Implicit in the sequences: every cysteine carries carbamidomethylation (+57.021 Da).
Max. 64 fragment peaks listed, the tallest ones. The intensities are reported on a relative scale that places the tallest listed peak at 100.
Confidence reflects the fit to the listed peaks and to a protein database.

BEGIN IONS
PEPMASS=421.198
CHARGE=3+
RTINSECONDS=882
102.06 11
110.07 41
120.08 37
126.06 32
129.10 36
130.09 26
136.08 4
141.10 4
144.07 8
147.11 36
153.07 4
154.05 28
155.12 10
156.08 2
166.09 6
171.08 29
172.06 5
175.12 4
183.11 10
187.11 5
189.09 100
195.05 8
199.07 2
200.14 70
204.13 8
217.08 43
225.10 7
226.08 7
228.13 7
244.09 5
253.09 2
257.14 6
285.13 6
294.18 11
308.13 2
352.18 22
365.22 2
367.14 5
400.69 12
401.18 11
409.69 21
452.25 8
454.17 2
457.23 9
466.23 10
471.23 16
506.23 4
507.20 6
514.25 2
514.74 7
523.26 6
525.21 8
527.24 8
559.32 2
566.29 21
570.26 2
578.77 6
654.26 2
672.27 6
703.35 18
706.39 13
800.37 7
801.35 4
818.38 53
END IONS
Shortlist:
  SENIN(deam)HNSAFK (0.99)
Modifications: deamidation on N5 | Share of listed intensity explained: 74% | Backbone bonds with an ion: 9 of 10 | Protein: Complement component C6 (C6, P13671) | Protein positions: 290-300 | Protein's organism: Homo sapiens
Peak annotations: 189.09 (a2), 200.14 (internal NI-CO), 818.38 (y7), 217.08 (b2), 110.07 (immonium H), 120.08 (immonium F), 147.11 (y1), 129.10 (y1-H2O), 130.09 (y1-NH3), 352.18 (y6++), 409.69 (y7++), 566.29 (y5), 703.35 (y6), 400.69 (y7-H2O++), 102.06 (immonium E), 294.18 (y2), 401.18 (y7-NH3++), 183.11 (y3++), 466.23 (y8++), 457.23 (y8-H2O++), 452.25 (y4), 226.08 (internal EN-H2O), 514.74 (y9-NH3++), 800.37 (y7-H2O), 228.13 (internal NI), 225.10 (internal N(deam)H-CO), 578.77 (y10-H2O++), 523.26 (y9++), 367.14 (internal N(deam)HN), 244.09 (internal EN), 801.35 (y7-NH3), 365.22 (y3), 199.07 (b2-H2O), 454.17 (internal N(deam)HNS), 514.25 (y9-H2O++), 253.09 (internal N(deam)H)

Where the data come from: The sample analysed here came from Homo sapiens. Sample details: material: blood plasma. Proteins were proteolysed with trypsin. Fragment ions were generated by HCD.